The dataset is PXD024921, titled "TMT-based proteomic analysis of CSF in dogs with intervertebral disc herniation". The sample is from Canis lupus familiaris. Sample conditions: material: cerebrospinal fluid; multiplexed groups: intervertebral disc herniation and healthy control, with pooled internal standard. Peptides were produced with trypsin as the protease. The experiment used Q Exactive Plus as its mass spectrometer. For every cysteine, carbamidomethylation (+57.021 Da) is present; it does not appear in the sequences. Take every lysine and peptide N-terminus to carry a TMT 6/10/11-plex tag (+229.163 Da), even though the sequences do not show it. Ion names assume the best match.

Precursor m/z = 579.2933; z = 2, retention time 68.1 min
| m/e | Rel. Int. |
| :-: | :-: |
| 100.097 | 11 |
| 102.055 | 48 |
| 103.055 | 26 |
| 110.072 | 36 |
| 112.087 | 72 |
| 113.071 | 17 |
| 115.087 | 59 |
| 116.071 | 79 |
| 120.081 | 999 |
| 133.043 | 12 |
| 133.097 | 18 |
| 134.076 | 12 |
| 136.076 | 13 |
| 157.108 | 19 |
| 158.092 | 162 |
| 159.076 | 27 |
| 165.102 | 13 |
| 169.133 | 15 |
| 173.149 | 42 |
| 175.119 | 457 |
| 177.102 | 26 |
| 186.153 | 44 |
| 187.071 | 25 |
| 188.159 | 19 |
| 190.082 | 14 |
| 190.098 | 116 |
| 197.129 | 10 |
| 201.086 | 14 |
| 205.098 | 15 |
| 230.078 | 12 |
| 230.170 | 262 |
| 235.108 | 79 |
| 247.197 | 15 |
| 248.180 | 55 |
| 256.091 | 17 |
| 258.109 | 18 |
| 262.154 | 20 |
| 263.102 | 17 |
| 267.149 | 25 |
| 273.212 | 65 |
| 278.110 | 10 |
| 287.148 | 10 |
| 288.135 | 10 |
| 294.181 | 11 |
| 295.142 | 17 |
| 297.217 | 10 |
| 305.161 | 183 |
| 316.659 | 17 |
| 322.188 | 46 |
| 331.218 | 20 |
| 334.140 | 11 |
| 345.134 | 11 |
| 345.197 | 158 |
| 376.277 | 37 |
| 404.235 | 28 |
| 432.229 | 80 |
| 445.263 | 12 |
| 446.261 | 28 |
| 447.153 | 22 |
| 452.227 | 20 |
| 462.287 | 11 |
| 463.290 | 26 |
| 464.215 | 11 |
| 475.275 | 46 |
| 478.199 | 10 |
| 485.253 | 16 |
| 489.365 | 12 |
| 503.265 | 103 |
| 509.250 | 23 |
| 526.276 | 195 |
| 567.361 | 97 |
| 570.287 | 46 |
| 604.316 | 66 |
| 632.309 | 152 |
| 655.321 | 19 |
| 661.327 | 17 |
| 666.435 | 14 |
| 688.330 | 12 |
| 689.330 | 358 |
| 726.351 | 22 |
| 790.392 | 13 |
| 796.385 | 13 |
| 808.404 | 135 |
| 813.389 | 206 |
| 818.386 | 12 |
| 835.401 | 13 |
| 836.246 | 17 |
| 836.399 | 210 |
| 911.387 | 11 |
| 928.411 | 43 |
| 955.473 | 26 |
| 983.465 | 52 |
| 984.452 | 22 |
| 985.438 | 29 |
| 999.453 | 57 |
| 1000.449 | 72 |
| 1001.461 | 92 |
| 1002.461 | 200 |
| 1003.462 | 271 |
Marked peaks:
175.119	y(1)
322.188	y(2)
526.276	y(4)
655.321	y(5)
726.351	y(6)
813.389	y(7)
345.197	b(1)
432.229	b(2)
503.265	b(3)
632.309	b(4)
689.330	b(5)
836.399	b(6)
983.465	b(7)
157.108	y(1)-H2O
158.092	y(1)-NH3
305.161	y(2)-NH3
452.227	y(3)-NH3
509.250	y(4)-NH3
485.253	b(3)-H2O
818.386	b(6)-H2O
404.235	a(2)
475.275	a(3)
604.316	a(4)
808.404	a(6)
955.473	a(7)
570.287	parent-H2O++
159.076	internal SA
177.102	internal GF-CO
187.071	internal EG
201.086	internal AE
205.098	internal GF
258.109	internal AEG
267.149	internal FF-CO
295.142	internal FF
334.140	internal EGF
102.055	imm(E)
112.087	imm(R-NH3)
120.081	imm(F)
230.170	intact tag
Proposed sequence: DSAEGFFR (99%)
Error: +0.4 ppm | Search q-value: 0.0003